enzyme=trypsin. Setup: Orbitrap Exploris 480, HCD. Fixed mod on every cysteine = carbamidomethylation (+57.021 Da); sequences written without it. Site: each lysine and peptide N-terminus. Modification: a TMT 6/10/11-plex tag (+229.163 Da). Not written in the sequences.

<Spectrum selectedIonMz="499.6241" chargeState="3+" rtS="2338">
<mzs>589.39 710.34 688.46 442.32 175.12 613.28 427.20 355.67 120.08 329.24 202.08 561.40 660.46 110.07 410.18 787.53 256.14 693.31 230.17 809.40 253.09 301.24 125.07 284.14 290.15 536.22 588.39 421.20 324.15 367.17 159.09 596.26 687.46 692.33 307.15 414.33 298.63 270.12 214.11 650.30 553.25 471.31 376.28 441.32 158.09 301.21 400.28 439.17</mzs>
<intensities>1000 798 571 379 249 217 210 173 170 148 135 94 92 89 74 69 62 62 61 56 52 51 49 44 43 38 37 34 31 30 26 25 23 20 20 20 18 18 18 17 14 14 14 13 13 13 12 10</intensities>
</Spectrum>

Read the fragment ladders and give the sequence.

Precursor m/z 499.6241, charge 3+, neutral mass 1495.850 Da.

Start at 19.018 (water plus a proton) and follow the y series from the C-terminus:
y1 175.12: +156.10 = R
y2 290.15: +115.03 = D
y3 427.20: +137.05 = H
y4 613.28: +186.08 = W
y5 710.34: +97.06 = P
y6 809.40: +99.06 = V
Remaining mass between the last y ion and MH+: 687.46 = possibly K(+229.16) + T, after taking off the terminal +229.16

In the b series, reading runs from the N-terminus and begins at a proton (1.007):
b1 329.24: +328.23 = V with the terminal +229.16
b2 442.32: +113.08 = L/I
b3 589.39: +147.07 = F
b4 688.46: +99.07 = V
b5 787.53: +99.07 = V

The peptide matched here is VLFVVPWHDR; its mass is calculated as 1495.850 Da. Note that the steps do not separate L from I.

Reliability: almost certain
Assigned peaks: 110.07 -> immonium H, 120.08 -> immonium F, 158.09 -> y1-NH3+, 159.09 -> immonium W, 175.12 -> y1+, 214.11 -> y3++, 230.17 -> cleaved tag, 253.09 -> internal-HD, 256.14 -> internal-PW-CO, 284.14 -> internal-PW, 290.15 -> y2+, 298.63 -> y4-NH3++, 301.24 -> a1+, 307.15 -> y4++, 324.15 -> internal-WH, 329.24 -> b1+, 355.67 -> y5++, 410.18 -> y3-NH3+, 414.33 -> a2+, 421.20 -> internal-PWH, 427.20 -> y3+, 439.17 -> internal-WHD, 442.32 -> b2+, 536.22 -> internal-PWHD, 561.40 -> a3+, 589.39 -> b3+, 596.26 -> y4-NH3+, 613.28 -> y4+, 660.46 -> a4+, 688.46 -> b4+, 692.33 -> y5-H2O+, 693.31 -> y5-NH3+, 710.34 -> y5+, 787.53 -> b5+, 809.40 -> y6+